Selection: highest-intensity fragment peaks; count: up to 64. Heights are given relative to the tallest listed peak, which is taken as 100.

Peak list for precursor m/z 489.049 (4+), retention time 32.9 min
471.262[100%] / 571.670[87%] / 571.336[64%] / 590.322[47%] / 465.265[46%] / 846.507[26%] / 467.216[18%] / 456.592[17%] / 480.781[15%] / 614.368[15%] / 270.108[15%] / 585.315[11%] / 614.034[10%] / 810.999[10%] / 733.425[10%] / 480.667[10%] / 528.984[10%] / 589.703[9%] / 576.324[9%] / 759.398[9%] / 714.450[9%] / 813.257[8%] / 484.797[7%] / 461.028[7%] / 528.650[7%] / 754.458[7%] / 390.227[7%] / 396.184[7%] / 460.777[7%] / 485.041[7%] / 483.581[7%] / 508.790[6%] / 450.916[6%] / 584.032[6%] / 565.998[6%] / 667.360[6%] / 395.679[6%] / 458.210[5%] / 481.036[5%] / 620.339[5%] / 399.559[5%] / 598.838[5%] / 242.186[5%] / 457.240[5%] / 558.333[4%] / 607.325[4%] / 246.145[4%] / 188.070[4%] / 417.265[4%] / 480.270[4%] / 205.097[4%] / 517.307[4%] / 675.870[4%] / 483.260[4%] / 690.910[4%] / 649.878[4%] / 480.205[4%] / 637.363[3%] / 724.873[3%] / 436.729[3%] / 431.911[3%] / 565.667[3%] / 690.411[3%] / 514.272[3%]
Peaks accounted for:
205.10 → y1+
528.65 → y14+++
571.34 → y15+++
614.03 → y16+++
460.78 → y16++++
242.19 → b2+
754.46 → b14++
811.00 → b15++
484.80 → parent-NH3++++
461.03 → y16++++ isotope
528.98 → y14+++ isotope
571.67 → y15+++ isotope
614.37 → y16+++ isotope
Candidates:
1. IKQVRNSGVVKVQAIKW - very likely
PTMs: none
Molecular formula: C89H153N27O22
Calculated mass: 1952.1683 Da
Intensity explained: 32%
Bond coverage: 6 of 16
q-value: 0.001
Protein match: Flagellar associated protein (CHLRE_02g077800v5, A0A2K3E0C1)
Organism: Chlamydomonas reinhardtii
Measured neutral mass: 1952.167 Da
Residues whose order the peaks leave open: V4-A14

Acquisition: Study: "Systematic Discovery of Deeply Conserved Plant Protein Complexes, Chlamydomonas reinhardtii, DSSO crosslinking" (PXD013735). This one is from Chlamydomonas reinhardtii. Conditions of this sample: run type: fraction series; strain: UTEX 90; material: whole-cell native extract; treatment: DSSO crosslinking (0.5 mM, 1 hour); extract: size exclusion chromatography fraction of native extract; fraction: SEC fraction 6. Digestion enzyme: chymotrypsin. Instrument: Orbitrap Fusion Lumos; fragmentation: CID.